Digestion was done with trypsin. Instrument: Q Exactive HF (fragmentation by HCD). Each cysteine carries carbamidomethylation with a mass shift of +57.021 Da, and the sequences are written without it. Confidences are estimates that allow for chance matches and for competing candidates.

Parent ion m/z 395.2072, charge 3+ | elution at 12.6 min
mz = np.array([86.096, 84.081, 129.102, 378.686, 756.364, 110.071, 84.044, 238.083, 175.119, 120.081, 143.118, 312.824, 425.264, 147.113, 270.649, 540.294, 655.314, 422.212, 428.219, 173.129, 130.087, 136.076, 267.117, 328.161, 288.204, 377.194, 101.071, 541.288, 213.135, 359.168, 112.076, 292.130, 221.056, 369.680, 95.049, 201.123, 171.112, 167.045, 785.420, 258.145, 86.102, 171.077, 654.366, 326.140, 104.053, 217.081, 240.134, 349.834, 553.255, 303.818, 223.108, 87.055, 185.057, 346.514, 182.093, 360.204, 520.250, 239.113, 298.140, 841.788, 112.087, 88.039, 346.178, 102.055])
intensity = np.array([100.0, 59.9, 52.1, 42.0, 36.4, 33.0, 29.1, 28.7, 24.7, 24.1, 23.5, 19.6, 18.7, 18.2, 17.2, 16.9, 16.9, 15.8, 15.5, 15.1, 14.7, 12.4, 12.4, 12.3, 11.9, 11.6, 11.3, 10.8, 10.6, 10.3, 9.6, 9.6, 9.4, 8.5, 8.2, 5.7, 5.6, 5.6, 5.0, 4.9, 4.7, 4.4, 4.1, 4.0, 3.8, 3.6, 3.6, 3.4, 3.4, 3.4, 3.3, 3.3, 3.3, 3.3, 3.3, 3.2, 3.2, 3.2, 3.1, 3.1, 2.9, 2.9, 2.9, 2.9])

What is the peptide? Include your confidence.
RKPM[+15.9949]DDHLR
Chance of being right: 0.90

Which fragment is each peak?
y1: 175.119
y2: 288.204
y3: 425.264
y3++: 213.135
y4: 540.294
y4++: 270.649
y5: 655.314
y5++: 328.161
immonium K-NH3: 84.081
immonium L/I: 86.096
immonium D: 88.039
immonium M: 104.053
immonium H: 110.071
immonium R-NH3: 112.087

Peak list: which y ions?
y1, y2, y3, y4 and y5.

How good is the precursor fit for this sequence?
Compared with the calculated m/z (395.2049), the error amounts to +5.9 ppm.

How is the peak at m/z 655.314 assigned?
Ion: y5. m/z: 655.314. Corresponds to the last 5 residues (DDHLR), charge 1+.

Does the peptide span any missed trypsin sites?
1 missed: after R1.